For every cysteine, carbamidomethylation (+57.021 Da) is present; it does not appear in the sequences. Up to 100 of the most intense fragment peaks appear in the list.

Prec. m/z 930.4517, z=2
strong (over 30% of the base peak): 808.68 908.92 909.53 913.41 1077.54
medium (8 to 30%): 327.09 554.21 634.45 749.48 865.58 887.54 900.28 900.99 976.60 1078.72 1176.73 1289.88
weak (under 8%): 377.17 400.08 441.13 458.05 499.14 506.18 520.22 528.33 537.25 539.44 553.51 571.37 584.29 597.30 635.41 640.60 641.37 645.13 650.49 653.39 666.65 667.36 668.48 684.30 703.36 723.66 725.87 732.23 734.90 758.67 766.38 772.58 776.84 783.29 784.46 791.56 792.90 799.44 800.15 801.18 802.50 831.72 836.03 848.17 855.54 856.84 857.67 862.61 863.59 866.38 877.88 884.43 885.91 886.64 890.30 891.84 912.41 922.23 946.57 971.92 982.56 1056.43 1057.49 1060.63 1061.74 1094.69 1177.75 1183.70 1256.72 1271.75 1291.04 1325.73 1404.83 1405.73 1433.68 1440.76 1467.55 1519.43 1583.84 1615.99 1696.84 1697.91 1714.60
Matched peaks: y5 at 634.45, y6 +D at 749.48, y7 +I at 862.61, y8 +N at 976.60, y9 +T at 1077.54, y10 +V at 1176.73, y11 +L at 1289.88, y12 +D at 1404.83, y14 +PN at 1615.99, y14²⁺ at 808.68, y15²⁺ +N at 865.58, b5 at 571.37, b6 +L at 684.30, b8 +VT at 884.43, y9-NH3 at 1060.63, y11-H2O at 1271.75, b5-NH3 at 554.21, b6-NH3 at 667.36, b7-NH3 at 766.38, b10-NH3 at 1094.69, b15-NH3 at 1696.84, y5 13C at 635.41, y7 13C at 863.59, y9-NH3 13C at 1061.74, y9 13C at 1078.72, y10 13C at 1177.75, y11 13C at 1291.04, y12 13C at 1405.73
Candidate: [Carbamyl]-SNPNDLVTNIDKETEK
Probability correct: 80%

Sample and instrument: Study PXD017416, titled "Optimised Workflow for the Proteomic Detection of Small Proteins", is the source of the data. The analysed material came from Bacillus subtilis subsp. subtilis str. 168. The sample: strain: 168 trp+; material: cells; extract: Lys-C digest; method: LTQ Orbitrap Elite, CID. How were the ions fragmented? By CID. Fragment tolerance: 0.5 m/z.